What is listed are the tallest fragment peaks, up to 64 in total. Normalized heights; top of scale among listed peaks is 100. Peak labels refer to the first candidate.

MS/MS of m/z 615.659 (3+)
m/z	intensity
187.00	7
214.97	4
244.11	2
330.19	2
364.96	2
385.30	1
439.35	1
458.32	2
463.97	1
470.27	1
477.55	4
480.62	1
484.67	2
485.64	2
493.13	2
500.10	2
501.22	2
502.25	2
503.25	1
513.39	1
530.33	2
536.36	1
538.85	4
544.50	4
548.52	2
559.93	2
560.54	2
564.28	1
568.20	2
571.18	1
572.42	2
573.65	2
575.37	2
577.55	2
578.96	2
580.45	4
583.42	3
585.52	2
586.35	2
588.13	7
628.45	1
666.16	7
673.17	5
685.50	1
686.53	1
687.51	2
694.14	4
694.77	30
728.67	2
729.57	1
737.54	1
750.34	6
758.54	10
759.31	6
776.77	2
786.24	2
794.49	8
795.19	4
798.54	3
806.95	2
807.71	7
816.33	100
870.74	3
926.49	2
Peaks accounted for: 666.16 (y11++); 694.77 (y12++); 758.54 (y13++); 816.33 (y14++); 214.97 (b2); 458.32 (b4)
Potential peptides:
  DVDQGLVDESVEK[Carbamyl]LKK: 0.50
  DVDQGLVDESVEKLK[Carbamyl]K: 0.25
  DVDQGLVDESVEKLKK[Carbamyl]: 0.05
  anything else: 0.20
Neutral mass: 1843.955 Da

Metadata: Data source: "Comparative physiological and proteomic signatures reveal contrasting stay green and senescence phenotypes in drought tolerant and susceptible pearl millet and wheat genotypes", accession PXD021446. Species in the dataset: Triticum aestivum and [Pennisetum] glaucum subsp. monodii. Sample conditions: extract: total protein, SDS-PAGE pre-fractionated, in-gel tryptic digest. The protein sample was treated with trypsin for digestion. Spectra were recorded on LTQ Orbitrap Elite using CID fragmentation. Fragments were measured at unit resolution, so match them within 0.5 m/z.